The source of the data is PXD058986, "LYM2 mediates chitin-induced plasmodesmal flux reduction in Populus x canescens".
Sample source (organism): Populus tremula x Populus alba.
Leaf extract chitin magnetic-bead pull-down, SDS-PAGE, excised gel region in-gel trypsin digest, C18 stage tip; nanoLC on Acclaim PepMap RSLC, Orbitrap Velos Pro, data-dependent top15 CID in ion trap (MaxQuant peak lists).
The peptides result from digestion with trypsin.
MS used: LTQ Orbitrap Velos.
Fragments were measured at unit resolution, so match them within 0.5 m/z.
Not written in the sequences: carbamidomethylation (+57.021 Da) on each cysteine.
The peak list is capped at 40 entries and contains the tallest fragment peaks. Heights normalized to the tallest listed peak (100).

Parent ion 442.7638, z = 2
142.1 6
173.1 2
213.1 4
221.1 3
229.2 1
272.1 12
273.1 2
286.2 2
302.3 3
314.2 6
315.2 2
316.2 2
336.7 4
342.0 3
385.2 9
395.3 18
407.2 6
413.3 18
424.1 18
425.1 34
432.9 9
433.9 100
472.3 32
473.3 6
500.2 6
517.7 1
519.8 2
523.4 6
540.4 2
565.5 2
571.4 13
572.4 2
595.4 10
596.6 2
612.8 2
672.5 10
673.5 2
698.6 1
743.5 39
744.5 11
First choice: (fo)-LSALSLPR - moderate; (fo)-LASLSLPR - very low
Neutral mass: 883.513 Da
Fragment matches for the leading candidate: 385.2 is y_3, 472.3 is y_4, 743.5 is y_7, 142.1 is b_1, 413.3 is b_4, 500.2 is b_5, 395.3 is b_4-H2O, 595.4 is b_6-H2O, 272.1 is a_3 or y_2, 433.9 is prec-H2O^2+, 473.3 is y_4 iso1, 744.5 is y_7 iso1